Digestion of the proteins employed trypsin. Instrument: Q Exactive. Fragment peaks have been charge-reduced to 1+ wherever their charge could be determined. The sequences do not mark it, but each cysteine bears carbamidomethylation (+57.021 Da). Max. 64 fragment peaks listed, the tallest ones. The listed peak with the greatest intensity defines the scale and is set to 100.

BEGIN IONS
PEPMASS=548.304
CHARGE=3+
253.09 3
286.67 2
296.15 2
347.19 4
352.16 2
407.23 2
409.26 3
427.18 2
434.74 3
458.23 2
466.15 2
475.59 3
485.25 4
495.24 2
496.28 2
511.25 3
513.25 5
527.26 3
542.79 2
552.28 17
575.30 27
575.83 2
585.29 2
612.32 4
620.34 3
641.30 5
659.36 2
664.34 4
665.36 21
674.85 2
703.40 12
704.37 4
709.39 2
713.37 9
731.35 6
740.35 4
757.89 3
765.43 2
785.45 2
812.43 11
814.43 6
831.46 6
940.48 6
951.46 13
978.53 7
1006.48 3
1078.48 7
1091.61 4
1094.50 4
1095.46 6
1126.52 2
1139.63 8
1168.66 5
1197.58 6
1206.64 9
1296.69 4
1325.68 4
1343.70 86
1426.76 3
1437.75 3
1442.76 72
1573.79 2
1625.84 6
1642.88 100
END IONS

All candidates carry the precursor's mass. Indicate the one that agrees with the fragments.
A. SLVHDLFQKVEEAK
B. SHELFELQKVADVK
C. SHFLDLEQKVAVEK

Result: A, SLVHDLFQKVEEAK. Series b and y, matched ions: 15 for A, 0 for B and 2 for C.

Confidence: 99%
Explained peaks:
  347.19 y3
  575.30 y5
  703.40 y6
  831.46 y7
  978.53 y8
  1091.61 y9
  1206.64 y10
  1343.70 y11
  1442.76 y12
  552.28 b5
  665.36 b6
  812.43 b7
  940.48 b8
  1296.69 b11
  713.37 b12(2+)
  458.23 y4-H2O
  814.43 y7-NH3
  407.23 y7-H2O(2+)
  1325.68 y11-H2O
  704.37 b12-H2O(2+)
  1642.88 precursor
  253.09 internal HD
  352.16 internal VHD
  513.25 internal HDLF